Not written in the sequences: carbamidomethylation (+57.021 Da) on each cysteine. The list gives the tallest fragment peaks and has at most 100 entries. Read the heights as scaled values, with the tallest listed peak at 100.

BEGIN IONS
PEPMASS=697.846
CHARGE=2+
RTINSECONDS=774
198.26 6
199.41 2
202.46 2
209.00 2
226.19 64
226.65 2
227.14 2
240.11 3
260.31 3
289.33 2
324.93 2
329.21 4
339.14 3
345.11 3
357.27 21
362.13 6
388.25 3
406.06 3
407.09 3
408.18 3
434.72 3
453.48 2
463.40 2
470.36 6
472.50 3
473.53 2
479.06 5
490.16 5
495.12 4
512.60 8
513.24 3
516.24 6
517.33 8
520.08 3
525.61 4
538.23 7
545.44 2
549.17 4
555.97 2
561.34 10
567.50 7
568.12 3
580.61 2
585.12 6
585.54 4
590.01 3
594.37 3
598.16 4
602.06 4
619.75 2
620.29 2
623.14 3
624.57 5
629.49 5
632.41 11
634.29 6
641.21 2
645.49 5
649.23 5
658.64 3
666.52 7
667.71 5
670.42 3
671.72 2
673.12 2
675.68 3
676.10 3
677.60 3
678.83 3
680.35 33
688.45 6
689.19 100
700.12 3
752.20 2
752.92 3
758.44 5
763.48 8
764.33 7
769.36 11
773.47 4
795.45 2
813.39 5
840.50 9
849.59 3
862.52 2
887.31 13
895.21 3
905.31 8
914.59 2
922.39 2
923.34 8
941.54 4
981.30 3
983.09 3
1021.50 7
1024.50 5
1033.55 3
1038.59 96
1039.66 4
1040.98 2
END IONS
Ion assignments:
y5 561.34
y6 +A 632.41
y7 +H 769.36
y8 +A 840.50
y9 +T 941.54
y10 +P 1038.59
b2 +PQ 226.19
b3 +M 357.27
b7 763.48
b10 +AAQ 1033.55
b10^2 517.33
b3-H2O 339.14
b5-NH3 538.23
a2 198.26
a3 329.21
precursor-H2O^2 689.19
y10 iso1 1039.66
Top hit: PQMPTAHAAQSQK [0.99]
Modified residues: none
Chemical formula: C58H95N19O19S
Cleavages seen: 8 of 12
From protein: Ubiquitin-associated protein 2 (Ubap2, Q91VX2)
Residues: 17-29
Organism: Mus musculus
Measured neutral mass: 1393.677 Da
Residues whose order the peaks leave open: P1-Q2, A9-Q10, S11-K13

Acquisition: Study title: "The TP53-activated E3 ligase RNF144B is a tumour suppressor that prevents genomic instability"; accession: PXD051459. Taxon: Mus musculus. The sample: material: oncogene-expressing (E1A, HRas G12V) mouse embryonic fibroblasts; genotype: Rnf144b knockdown (shRNA); medium: DMEM with 10% FBS. Proteins were proteolysed with trypsin. Instrument: Orbitrap Eclipse, HCD. Fragment m/z values are accurate only to about 0.5.